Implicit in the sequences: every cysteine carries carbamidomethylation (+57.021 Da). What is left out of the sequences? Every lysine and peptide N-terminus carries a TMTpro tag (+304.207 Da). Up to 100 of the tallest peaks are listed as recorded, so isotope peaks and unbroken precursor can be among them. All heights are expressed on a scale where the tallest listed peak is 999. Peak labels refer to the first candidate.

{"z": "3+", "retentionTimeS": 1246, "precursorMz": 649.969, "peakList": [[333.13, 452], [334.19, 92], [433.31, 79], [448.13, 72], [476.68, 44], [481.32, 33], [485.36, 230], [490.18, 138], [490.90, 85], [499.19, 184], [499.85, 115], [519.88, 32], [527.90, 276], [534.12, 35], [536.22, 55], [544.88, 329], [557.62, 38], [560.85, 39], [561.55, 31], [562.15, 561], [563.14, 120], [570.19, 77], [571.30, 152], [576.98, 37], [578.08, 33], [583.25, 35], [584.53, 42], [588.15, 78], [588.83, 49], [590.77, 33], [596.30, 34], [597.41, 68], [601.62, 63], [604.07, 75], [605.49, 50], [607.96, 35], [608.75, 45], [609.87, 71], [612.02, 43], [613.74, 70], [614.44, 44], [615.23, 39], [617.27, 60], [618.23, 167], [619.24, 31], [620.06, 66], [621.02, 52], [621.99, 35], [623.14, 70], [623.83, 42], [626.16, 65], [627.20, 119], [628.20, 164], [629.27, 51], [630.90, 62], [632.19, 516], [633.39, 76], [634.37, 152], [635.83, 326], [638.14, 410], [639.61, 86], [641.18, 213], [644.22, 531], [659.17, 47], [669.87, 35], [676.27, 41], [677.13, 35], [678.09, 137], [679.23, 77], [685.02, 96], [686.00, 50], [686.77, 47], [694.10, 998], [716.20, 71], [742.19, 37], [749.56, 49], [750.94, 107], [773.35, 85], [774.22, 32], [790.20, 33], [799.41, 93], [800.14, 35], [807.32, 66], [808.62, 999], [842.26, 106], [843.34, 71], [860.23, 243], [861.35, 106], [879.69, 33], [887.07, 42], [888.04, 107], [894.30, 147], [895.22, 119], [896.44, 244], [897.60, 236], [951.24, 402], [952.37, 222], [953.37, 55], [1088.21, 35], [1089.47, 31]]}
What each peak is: 333.13 y3, 448.13 y4, 678.09 y6, 807.32 y7, 894.30 y8, 951.24 y9, 544.88 y10^2, 694.10 y14^2, 562.15 b2, 659.17 b3, 716.20 b4, 773.35 b5, 860.23 b6, 499.19 b7^2, 527.90 b8^2, 571.30 b9^2, 635.83 b10^2, 750.94 b12^2, 808.62 b13^2, 641.18 b3-H2O, 842.26 b6-H2O, 799.41 b13-H2O^2, 644.22 prec-H2O^3, 563.14 b2 isotope, 679.23 y6 isotope, 774.22 b5 isotope, 861.35 b6 isotope, 952.37 y9 isotope
Suggested sequence: QEPGGSHGSETEDTGR - 99%
Chemical formula: C71[13C]7H123N23[15N]2O33
Calculated mass: 1946.8891 Da
Explained intensity: 56%
Cleavages seen: 11 of 15
Protein: G patch domain-containing protein 8 (GPATCH8, Q9UKJ3)
Position in protein: 645-660
Residues whose order the peaks leave open: Q1-E2, T11-E12, T14-R16

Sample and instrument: The sample was sourced from Homo sapiens. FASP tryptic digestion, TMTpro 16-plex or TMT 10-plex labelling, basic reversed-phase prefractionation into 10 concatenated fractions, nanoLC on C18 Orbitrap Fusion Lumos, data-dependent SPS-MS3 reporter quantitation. Proteins were digested with trypsin. Instrument: Orbitrap Fusion Lumos (fragmentation by CID). Fragment masses are of low resolution, good to about 0.5 m/z.